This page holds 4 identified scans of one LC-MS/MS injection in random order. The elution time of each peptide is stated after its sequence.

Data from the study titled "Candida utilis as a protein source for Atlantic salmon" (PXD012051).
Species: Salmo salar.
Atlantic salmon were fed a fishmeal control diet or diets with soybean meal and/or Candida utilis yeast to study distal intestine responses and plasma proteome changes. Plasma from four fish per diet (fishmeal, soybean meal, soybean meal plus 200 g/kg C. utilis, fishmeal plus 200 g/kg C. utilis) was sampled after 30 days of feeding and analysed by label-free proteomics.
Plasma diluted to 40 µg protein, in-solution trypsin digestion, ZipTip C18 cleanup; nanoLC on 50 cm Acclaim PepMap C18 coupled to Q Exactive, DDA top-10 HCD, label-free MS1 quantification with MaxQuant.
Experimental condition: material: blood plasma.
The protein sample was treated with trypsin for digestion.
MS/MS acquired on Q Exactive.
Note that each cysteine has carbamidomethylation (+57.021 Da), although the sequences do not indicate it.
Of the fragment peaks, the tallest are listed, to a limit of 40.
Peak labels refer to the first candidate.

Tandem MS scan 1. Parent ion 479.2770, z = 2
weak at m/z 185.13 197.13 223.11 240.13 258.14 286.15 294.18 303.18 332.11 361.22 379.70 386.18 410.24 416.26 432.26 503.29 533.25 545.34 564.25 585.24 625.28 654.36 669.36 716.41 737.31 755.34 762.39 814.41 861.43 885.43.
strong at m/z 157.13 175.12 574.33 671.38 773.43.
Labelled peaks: y8+ 773.43, y1+ 175.12, a2+ 157.13, y4+ 432.26, int(ASV-H2O) 240.13, y7+ 716.41, b2+ 185.13, y3+ 361.22, int(ASV) 258.14, y5+ 545.34
Candidate: ALGGNLASVR
How sure: 99%
Next best: none close
Eluted at 44.6 min

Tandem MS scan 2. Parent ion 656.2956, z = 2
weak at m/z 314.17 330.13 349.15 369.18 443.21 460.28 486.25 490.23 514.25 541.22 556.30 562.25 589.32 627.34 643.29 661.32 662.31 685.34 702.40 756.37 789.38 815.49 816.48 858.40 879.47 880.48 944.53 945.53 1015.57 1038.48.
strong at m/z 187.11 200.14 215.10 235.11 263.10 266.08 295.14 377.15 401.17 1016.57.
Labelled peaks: y2+ 266.08, a2+ 187.11, b2+ 215.10, b4+ 401.17, b5+ 514.25, a5+ 486.25, b6+ 661.32, b8-H2O+ 858.40, b7+ 789.38
Candidate: DVADLFQSAVCS
How sure: 99%
Next best: none close
Eluted at 123.6 min

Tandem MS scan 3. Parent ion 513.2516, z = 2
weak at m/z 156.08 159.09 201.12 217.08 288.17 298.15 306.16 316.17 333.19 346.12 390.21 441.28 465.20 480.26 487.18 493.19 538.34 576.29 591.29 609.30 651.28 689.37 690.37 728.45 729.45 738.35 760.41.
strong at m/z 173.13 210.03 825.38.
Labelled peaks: a2+ 173.13, y6+ 825.38, y2+ 333.19, int(SEE) 346.12, int(SE) 217.08, b2+ 201.12, Imm-W 159.09, int(SEEF) 493.19, y3+ 480.26, y4+ 609.30, y2-NH3+ 316.17, y5+ 738.35, y4-H2O+ 591.29
Candidate: SLSEEFWK
How sure: 99%
Next best: none close
Eluted at 73.4 min

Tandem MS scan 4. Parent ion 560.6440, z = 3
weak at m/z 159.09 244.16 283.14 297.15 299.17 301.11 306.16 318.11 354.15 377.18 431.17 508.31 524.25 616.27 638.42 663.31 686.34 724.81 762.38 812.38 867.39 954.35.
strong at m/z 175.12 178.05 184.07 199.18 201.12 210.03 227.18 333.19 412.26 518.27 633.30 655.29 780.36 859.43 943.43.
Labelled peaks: y5+ 633.30, y4+ 518.27, y7+ 943.43, y6+ 780.36, a2+ 199.18, y2+ 333.19, int(LLNA) 412.26, b2+ 227.18, int(N(deam)GQ) 301.11, Imm-W 159.09, b6+ 638.42, y5-NH3+ 616.27, int(LNA) 299.17
Candidate: LLLLNAVYFN(deam)GQWK
How sure: 99%
Next best: none close
Eluted at 129.2 min